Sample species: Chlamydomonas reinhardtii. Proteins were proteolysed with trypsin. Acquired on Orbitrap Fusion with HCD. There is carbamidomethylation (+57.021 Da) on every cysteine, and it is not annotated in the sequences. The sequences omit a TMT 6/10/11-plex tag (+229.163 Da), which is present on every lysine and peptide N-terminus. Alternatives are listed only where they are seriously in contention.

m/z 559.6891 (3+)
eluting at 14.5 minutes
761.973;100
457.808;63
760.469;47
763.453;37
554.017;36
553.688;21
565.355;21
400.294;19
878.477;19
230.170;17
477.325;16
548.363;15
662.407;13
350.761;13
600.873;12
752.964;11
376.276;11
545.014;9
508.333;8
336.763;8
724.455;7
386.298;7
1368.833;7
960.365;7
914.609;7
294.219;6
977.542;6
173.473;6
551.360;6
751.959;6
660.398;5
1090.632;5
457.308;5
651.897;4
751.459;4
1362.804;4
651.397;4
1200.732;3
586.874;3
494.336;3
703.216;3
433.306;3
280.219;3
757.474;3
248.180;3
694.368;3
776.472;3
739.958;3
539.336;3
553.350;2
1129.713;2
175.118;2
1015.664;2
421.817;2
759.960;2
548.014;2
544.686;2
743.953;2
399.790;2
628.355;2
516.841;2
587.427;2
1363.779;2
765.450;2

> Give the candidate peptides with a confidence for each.
KLVDTNATK
Est. probability: 0.99

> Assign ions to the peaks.
tag ion at 230.170, b1 2+ at 294.219, b2 2+ at 350.761, y1 at 376.276, b3 2+ at 400.294, b4 2+ at 457.808, y2 at 477.325, b5 2+ at 508.333, y3 at 548.363, precursor-H2O 3+ at 553.688, precursor-NH3 3+ at 554.017, b6 2+ at 565.355, b1 at 587.427, b7 2+ at 600.873, b8 2+ at 651.397, b8 2+ M+1 at 651.897, y4 at 662.407, y5 at 763.453, y6 at 878.477, b4 at 914.609, y7 at 977.542, b5 at 1015.664, y8 at 1090.632, b6 at 1129.713, b7 at 1200.732

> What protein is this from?
Large ribosomal subunit protein uL11c (CHLRE_10g423650v5, A8ICE4), residues 147 to 155.

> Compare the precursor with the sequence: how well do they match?
The theoretical value, m/z 559.6886, yields a relative error of +0.8 ppm.

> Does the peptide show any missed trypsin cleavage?
The sequence shows 1: after K1.